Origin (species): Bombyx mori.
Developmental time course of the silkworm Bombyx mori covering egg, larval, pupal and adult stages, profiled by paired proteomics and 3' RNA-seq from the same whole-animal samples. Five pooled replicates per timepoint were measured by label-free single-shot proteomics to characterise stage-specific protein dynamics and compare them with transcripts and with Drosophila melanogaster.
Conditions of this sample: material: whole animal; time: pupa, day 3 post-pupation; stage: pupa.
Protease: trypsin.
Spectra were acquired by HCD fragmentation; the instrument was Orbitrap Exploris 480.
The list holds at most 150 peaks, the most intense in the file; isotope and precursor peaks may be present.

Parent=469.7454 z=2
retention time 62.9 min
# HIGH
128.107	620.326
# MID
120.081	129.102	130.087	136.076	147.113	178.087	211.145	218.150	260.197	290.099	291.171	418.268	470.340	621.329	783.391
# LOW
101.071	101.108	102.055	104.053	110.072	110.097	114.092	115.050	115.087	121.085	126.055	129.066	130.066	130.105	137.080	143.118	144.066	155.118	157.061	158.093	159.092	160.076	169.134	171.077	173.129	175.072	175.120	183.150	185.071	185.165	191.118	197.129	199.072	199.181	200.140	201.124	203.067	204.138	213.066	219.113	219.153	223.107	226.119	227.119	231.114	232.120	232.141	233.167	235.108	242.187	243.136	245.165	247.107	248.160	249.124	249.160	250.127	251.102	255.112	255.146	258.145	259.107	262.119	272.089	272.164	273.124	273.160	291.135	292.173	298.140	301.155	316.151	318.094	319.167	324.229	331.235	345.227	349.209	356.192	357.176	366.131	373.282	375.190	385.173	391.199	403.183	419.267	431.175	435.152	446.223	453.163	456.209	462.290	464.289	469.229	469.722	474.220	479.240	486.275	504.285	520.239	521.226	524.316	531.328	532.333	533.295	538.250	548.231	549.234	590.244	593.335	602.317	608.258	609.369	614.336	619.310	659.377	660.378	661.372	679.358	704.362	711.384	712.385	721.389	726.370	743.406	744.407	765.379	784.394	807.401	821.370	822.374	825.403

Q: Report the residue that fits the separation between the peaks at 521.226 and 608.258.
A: The peaks are 87.032 apart, matching serine (S) with residue mass 87.032.

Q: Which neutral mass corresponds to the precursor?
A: 937.476 Da, from (m/z − 1.00728) × 2.

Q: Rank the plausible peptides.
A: {"[Acetyl]-LYSDSLAK": "high"}

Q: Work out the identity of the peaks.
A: 101.11 imm K, 128.11 a1, 129.10 y1-H2O, 130.09 y1-NH3, 130.11 y1-H2O iso1, 136.08 imm Y, 137.08 imm Y iso1, 147.11 y1, 175.07 SD-CO internal, 200.14 y2-H2O, 201.12 y2-NH3, 203.07 SD internal, 218.15 y2, 219.15 y2 iso1, 223.11 YS-CO internal, 251.10 YS internal, 258.15 y5-H2O++, 272.09 SDS-H2O internal, 272.16 SLA internal, 290.10 SDS internal, 291.17 a2, 292.17 a2 iso1, 298.14 DSL-H2O internal, 301.16 b2-H2O, 316.15 DSL internal, 319.17 b2, 331.24 y3, 366.13 YSD internal, 403.18 SDSL internal, 418.27 y4, 419.27 y4 iso1, 453.16 YSDS internal, 521.23 b4, 533.30 y5, 590.24 b5-H2O, 602.32 y6-H2O, 608.26 b5, 620.33 y6, 621.33 y6 iso1, 765.38 y7-H2O, 783.39 y7, 784.39 y7 iso1